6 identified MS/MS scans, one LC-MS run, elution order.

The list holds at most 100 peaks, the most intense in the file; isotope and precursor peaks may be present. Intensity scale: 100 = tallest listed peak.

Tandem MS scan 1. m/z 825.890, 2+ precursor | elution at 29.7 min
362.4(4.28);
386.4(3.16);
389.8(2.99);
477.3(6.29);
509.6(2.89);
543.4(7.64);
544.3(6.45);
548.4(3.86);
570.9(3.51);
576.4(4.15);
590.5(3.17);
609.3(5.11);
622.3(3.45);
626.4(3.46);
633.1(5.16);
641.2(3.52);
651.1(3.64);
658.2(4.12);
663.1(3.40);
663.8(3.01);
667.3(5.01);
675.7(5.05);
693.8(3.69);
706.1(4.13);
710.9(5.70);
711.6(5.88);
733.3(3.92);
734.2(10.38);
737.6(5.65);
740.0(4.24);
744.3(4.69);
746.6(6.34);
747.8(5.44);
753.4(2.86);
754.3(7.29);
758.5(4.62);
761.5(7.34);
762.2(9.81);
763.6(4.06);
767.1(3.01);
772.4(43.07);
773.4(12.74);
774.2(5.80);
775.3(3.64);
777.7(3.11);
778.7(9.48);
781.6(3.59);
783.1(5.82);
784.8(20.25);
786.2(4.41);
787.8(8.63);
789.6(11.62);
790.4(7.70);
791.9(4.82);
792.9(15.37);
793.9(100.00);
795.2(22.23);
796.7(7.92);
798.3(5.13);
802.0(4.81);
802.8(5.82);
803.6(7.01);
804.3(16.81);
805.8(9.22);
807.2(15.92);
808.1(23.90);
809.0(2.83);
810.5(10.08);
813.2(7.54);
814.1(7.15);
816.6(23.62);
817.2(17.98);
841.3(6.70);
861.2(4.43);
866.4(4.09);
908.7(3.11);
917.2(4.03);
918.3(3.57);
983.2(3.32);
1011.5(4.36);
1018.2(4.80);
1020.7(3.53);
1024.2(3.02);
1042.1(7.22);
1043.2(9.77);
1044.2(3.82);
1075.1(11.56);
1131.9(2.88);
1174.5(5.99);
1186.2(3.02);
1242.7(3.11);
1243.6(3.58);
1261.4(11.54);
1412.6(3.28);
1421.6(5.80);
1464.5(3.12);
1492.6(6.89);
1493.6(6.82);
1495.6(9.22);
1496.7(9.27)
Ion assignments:
y7	754.3
y8	917.2
y10	1075.1
y11	1174.5
y12	1261.4
b4	633.1
b5	734.2
b7	1011.5
prec-18^2	816.6
Assignment: (tmt)-C(cam)SVGTYNSSGAYR (very likely, 90%)
Elemental formula: C66[13C]4H108N19[15N]O24S; Bonds covered: 7 of 12; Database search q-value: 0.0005; From protein: Unconventional myosin-X (MYO10, Q9HD67); Residues the ladder does not order: S8-R13

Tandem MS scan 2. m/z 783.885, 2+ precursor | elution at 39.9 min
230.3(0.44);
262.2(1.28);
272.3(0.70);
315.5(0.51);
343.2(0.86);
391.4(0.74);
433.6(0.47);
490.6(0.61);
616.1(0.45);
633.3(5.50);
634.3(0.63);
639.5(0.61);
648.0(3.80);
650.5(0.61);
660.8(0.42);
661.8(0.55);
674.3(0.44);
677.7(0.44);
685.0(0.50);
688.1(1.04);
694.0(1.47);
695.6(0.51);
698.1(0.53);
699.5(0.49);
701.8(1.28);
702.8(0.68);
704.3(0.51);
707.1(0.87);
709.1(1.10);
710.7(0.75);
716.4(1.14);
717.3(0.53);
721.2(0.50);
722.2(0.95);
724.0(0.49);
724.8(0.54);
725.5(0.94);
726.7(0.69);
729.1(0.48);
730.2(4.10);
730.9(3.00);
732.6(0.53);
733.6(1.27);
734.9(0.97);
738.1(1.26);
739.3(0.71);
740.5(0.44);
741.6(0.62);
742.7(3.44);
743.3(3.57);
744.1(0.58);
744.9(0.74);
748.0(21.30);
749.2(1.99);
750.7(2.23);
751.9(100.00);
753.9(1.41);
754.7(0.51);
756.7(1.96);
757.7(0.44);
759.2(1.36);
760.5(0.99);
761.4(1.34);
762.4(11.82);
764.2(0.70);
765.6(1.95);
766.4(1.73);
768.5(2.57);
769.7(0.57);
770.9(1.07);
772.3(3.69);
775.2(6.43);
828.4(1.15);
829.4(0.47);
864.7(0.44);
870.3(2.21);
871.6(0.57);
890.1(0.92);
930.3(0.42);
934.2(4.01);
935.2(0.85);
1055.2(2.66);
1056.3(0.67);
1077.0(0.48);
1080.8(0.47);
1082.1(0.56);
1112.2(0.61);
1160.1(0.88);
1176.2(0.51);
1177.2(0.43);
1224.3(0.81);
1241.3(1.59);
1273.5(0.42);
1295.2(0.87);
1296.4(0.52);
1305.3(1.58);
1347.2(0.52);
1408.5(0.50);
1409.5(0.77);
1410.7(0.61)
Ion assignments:
y5	633.3
y6	748.0
b6	934.2
y6-18	730.2
y5 iso1	634.3
b6 iso1	935.2
Assignment: (tmt)-LM(ox)NTNDLEESR (very likely, 90%)
Elemental formula: C60[13C]4H108N17[15N]O25S; Bonds covered: 2 of 10; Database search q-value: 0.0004; From protein: Legumain (LGMN, Q99538); Residues the ladder does not order: L1-N5, L7-R11

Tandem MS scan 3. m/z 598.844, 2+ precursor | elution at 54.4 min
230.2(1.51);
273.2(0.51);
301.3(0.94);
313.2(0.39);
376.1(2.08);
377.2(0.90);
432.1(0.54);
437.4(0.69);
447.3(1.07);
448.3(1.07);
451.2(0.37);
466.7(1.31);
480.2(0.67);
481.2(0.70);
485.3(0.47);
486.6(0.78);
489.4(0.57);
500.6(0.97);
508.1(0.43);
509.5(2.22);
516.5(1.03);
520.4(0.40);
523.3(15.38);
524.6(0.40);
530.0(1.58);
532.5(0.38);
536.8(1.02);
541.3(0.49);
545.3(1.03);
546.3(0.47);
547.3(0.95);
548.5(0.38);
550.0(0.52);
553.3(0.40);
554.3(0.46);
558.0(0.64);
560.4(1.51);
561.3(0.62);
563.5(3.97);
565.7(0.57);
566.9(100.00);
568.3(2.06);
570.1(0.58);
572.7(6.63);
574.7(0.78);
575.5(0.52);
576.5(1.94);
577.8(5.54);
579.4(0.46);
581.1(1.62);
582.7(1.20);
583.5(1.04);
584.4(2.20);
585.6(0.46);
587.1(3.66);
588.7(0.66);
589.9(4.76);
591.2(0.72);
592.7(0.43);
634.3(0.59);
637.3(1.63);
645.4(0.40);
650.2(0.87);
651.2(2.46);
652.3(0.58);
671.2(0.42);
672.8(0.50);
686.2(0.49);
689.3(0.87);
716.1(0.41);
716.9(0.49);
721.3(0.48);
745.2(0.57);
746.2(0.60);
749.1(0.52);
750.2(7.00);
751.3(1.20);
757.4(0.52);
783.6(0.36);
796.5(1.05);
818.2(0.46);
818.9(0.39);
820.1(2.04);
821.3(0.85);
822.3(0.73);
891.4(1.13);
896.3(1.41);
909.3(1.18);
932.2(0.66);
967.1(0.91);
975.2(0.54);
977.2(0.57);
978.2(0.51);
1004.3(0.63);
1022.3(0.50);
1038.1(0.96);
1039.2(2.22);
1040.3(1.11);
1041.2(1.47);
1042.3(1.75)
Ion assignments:
y5	563.5
prec-18^2	589.9
Assignment: (tmt)-AFVSSTSIR (very likely, 90%)
Elemental formula: C50[13C]4H90N13[15N]O16; Bonds covered: 1 of 8; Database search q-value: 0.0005; From protein: Zinc finger protein 136 (ZNF136, P52737); Residues the ladder does not order: A1-S4, S5-R9

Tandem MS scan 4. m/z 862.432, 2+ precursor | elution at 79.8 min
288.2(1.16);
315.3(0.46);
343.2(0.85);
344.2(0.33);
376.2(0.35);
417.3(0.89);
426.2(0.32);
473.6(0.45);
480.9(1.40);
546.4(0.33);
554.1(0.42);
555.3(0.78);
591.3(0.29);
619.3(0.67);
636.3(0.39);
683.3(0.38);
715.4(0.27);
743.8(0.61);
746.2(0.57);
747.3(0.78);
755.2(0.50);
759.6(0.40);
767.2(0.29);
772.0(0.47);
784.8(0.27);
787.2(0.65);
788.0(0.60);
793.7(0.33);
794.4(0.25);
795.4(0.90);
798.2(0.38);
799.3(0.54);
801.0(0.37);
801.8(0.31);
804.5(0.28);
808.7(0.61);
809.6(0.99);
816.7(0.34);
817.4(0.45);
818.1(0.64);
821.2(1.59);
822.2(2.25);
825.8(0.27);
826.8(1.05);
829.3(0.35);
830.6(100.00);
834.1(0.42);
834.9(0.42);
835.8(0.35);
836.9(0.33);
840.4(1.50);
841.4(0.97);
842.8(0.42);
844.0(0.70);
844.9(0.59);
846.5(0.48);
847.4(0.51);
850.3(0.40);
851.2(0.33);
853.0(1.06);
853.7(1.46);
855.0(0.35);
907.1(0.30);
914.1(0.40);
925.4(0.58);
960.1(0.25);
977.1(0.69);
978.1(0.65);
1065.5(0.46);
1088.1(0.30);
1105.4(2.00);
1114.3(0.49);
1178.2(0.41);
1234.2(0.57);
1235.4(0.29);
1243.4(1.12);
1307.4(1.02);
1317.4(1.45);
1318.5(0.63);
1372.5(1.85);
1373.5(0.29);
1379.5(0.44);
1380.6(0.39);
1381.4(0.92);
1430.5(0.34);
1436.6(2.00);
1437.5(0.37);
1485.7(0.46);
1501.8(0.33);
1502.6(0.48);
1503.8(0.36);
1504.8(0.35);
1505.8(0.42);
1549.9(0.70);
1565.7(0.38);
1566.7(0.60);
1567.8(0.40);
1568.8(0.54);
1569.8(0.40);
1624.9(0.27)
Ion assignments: none
Assignment: (tmt)-LM(ox)EQC(cam)ASLEELR (very likely, 90%)
Elemental formula: C68[13C]4H123N18[15N]O25S2; Bonds covered: 0 of 11; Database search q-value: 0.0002; From protein: Protein adenylyltransferase SelO, mitochondrial (SELENOO, Q9BVL4); Residues the ladder does not order: L1-R12

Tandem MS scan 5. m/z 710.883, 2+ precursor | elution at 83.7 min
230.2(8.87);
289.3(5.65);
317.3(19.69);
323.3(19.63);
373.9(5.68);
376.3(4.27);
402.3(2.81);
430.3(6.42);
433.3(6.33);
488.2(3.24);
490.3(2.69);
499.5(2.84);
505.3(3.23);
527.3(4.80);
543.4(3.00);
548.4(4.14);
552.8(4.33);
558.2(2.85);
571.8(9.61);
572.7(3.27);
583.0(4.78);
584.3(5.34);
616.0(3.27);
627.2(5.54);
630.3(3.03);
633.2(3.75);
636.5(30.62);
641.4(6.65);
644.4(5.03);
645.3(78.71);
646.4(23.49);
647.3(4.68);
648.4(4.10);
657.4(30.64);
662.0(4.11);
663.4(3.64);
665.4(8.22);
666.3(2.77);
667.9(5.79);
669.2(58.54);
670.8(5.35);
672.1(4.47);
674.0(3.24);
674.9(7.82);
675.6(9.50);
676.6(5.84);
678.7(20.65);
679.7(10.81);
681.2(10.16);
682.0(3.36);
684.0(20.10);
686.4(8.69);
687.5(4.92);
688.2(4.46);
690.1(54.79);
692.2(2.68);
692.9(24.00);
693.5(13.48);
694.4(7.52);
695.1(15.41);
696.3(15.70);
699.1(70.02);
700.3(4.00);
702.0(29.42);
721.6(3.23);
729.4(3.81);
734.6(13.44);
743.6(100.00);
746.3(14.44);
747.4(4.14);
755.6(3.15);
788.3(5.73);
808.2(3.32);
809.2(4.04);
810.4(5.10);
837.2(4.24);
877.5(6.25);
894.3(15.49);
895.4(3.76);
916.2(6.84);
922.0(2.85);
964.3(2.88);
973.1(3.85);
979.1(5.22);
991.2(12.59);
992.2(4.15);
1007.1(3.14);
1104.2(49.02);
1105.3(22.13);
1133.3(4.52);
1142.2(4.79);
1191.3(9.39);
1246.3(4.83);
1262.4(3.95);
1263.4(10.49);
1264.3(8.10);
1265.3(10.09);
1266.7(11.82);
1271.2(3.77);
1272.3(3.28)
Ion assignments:
y4	505.3
y5	633.2
y7	837.2
y8	894.3
y10	1104.2
b3	527.3
b4	584.3
b5	641.4
b6	788.3
y4-17	488.2
a1	289.3
b1 or y5^2	317.3
prec-18^2	702.0
y8 iso1	895.4
y10 iso1	1105.3
Assignment: (tmt)-SPLGGFQGC(cam)LR (very likely, 90%)
Elemental formula: C59[13C]4H102N17[15N]O17S; Bonds covered: 6 of 10; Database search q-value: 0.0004; Residues the ladder does not order: P2-L3, G8-R11

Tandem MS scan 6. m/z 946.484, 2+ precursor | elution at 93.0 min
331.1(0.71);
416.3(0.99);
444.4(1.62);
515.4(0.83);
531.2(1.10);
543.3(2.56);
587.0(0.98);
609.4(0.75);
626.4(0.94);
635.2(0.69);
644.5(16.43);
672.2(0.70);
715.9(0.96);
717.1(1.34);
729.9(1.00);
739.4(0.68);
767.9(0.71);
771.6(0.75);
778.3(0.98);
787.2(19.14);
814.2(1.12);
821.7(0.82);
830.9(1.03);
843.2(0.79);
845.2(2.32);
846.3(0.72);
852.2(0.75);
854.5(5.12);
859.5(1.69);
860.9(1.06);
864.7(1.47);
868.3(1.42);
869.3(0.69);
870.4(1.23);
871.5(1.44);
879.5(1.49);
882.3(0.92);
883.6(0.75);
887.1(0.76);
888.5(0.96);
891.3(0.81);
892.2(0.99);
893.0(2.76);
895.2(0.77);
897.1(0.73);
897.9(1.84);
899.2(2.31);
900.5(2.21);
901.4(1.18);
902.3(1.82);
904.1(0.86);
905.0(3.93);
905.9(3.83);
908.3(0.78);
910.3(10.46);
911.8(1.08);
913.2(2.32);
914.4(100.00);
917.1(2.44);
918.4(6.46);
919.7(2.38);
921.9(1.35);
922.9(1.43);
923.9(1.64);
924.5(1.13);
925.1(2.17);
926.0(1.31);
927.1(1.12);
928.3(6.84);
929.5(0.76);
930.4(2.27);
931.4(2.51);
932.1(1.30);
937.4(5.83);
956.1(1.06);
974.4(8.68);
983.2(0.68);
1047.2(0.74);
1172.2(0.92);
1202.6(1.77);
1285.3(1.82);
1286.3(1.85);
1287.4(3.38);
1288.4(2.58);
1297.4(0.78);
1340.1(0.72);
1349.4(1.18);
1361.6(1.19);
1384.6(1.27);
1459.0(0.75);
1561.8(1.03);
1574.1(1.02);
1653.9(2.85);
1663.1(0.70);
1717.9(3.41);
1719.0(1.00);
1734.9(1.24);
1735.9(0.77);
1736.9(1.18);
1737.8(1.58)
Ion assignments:
y7	845.2
y8	974.4
b3	543.3
b6	918.4
b13	1717.9
b6-18	900.5
prec-18^2	937.4
y7 iso1	846.3
b6-18 iso1	901.4
b13 iso1	1719.0
Assignment: (tmt)-TLVM(ox)LDEQGEQLDR (very likely, 90%)
Elemental formula: C76[13C]4H135N20[15N]O29S; Bonds covered: 4 of 13; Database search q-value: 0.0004; From protein: Isoform 2 of Synaptosomal-associated protein 25 (SNAP25, P60880-2); Residues the ladder does not order: T1-V3, M4-D6, Q8-D13

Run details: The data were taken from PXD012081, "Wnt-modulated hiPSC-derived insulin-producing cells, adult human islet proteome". The sample was obtained from Homo sapiens. Conditions of this sample: run type: fraction series; material: hiPSC-derived pancreatic endocrine cells and adult pancreatic islets (mixed in TMT pool); extract: basic pH reversed-phase peptide fraction. Enzyme used for proteolysis: trypsin. Peptides were fragmented with CID and the spectra were recorded on Orbitrap Fusion. Expect fragment mass errors of up to 0.5 m/z.